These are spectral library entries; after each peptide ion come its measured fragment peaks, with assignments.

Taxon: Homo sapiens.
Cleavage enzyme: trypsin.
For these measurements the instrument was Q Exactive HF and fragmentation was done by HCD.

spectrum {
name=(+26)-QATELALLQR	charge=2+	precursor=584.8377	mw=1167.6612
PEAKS
600.380 : 100 = y5; 713.465 : 84 = y6;
943.554 : 75 = y8; 127.086 : 72 = a1;
198.123 : 72 = a2; 181.097 : 62;
175.118 : 58 = y1; 842.507 : 52 = y7;
529.343 : 46 = y4; 226.118 : 45 = b2;
421.170 : 33; 292.128 : 31;
416.261 : 31 = y3; 209.091 : 31 = b2-NH3;
286.151 : 26 = y2-NH3; 310.139 : 25 = b3-NH3;
129.102 : 21; 231.097 : 20 = int TE;
155.081 : 20 = b1; 147.112 : 18;
120.081 : 18; 213.087 : 16 = int TE-H2O;
157.133 : 16 = int LA-CO; 282.144 : 15;
264.134 : 15; 439.180 : 14 = b4-NH3;
153.102 : 13; 303.177 : 13 = y2;
185.092 : 13; 136.075 : 13;
268.140 : 13; 158.092 : 12 = y1-NH3;
177.102 : 12; 242.149 : 12 = int LQ;
183.149 : 12; 130.086 : 12;
612.379 : 11; 185.128 : 11 = int LA;
393.176 : 11; 197.128 : 11;
171.112 : 11; 1179.925 : 11;
203.102 : 11 = int TE-CO; 298.212 : 10 = int LAL;
399.234 : 10 = y3-NH3; 824.490 : 10 = y7-H2O;
415.217 : 10 = int ATEL; 169.133 : 10;
1014.587 : 9 = y9; 327.166 : 8 = b3;
269.125 : 8; 459.772 : 8;
468.219 : 7; 159.091 : 7;
226.155 : 7; 199.107 : 7;
284.123 : 7; 215.139 : 7;
344.180 : 7 = int TEL; 132.080 : 7;
382.207 : 7; 180.112 : 6;
156.076 : 6; 1040.608 : 6
}
Posterior probability: 85%